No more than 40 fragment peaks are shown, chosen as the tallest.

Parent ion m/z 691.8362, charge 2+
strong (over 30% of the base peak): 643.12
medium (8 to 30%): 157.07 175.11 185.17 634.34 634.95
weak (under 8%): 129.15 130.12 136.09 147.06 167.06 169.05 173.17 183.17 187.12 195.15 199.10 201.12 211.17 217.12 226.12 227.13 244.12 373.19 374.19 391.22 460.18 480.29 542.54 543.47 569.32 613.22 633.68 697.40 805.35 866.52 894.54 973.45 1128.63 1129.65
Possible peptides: unidentified

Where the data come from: The sample under study is from Mus musculus. Tandem mass spectra were obtained on Orbitrap Fusion Lumos. Fragment masses are of low resolution, good to about 0.5 m/z.